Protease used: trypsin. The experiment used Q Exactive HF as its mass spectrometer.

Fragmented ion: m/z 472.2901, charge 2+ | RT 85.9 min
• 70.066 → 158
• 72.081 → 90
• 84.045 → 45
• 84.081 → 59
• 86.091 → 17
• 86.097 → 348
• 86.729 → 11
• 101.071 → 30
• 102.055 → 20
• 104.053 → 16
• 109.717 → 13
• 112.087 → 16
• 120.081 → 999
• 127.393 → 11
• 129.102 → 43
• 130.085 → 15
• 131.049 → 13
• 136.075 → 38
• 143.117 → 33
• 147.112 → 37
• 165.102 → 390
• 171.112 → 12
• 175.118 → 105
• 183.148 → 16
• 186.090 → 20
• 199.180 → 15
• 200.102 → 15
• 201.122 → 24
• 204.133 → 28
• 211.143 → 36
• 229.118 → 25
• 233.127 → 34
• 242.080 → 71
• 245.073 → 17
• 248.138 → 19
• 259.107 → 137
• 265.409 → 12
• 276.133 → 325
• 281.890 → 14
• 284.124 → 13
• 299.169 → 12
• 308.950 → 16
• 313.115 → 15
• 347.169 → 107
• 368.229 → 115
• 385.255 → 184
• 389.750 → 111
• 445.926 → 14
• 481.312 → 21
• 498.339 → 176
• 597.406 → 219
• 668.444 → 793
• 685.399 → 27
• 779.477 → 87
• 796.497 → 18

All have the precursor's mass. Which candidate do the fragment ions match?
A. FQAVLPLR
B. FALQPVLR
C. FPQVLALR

A
b and y ion matches: 8 for A, 2 for B and 2 for C.

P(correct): 99%
Matched peaks: 175.118 (y1 +R) | 385.255 (y3 +PL) | 498.339 (y4 +L) | 597.406 (y5 +V) | 668.444 (y6 +A) | 796.497 (y7 +Q) | 276.133 (b2 +FQ) | 347.169 (b3 +A) | 368.229 (y3-17) | 481.312 (y4-17) | 779.477 (y7-17) | 259.107 (b2-17) | 248.138 (a2) | 143.117 (int(AV-28)) | 171.112 (int(AV)) | 183.148 (int(LP-28)) | 200.102 (int(QA)) | 211.143 (int(LP)) | 299.169 (int(QAV)) | 70.066 (imm(P)) | 72.081 (imm(V)) | 84.045 (imm(Q-17)) | 86.097 (imm(L/I)) | 101.071 (imm(Q)) | 112.087 (imm(R-17)) | 120.081 (imm(F))